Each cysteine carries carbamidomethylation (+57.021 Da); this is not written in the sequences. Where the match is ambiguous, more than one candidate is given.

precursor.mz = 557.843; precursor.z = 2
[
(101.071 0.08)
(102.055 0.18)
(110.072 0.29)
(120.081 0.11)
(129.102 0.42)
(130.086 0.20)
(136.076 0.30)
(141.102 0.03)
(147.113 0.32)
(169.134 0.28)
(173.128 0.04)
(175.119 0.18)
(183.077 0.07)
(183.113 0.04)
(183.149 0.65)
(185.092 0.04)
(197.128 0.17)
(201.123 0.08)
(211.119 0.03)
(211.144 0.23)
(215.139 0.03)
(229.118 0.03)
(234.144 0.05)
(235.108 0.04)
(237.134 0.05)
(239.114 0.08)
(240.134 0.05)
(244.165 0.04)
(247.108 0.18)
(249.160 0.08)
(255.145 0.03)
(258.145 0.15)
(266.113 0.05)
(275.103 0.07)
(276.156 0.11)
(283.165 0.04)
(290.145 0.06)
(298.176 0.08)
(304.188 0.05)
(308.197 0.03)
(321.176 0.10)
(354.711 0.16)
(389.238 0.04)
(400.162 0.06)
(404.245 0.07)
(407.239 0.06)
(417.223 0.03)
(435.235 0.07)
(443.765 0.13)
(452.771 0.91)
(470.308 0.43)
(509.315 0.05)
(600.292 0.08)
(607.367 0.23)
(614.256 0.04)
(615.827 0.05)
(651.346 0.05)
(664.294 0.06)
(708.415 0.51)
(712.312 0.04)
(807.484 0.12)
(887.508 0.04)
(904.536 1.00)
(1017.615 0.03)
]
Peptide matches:
* PLPVTHPVVR - almost certain, 99%
Calculated monoisotopic mass: 1113.6659 Da | Backbone bonds with an ion: 7 of 9 | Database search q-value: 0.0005 | Termini: one end was not made by the enzyme | Residues the ladder does not order: P7-V9
Peaks accounted for: 110.072 -> immonium H | 169.134 -> int(PV-CO) | 173.128 -> int(VT-CO) | 175.119 -> y1 | 183.113 -> int(VT-H2O) | 183.149 -> a2 | 197.128 -> int(PV) | 201.123 -> int(VT) | 211.119 -> int(TH-CO) | 211.144 -> b2 | 239.114 -> int(TH) | 298.176 -> int(PVT) | 304.188 -> y5(2+) | 308.197 -> b3 | 354.711 -> y6(2+) | 404.245 -> y7(2+) | 435.235 -> int(PVTH) | 443.765 -> y8-H2O(2+) | 452.771 -> y8(2+) | 470.308 -> y4 | 509.315 -> y9(2+) | 607.367 -> y5 | 708.415 -> y6 | 807.484 -> y7 | 887.508 -> y8-NH3 | 904.536 -> y8 | 1017.615 -> y9

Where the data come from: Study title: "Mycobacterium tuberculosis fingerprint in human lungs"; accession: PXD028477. Organisms in this study: Homo sapiens and Mycobacterium tuberculosis H37Rv. Sample details: material: exhaled breath condensate; extract: total protein, trypsin digest. The sample was digested using trypsin. These spectra were measured on Q Exactive HF-X.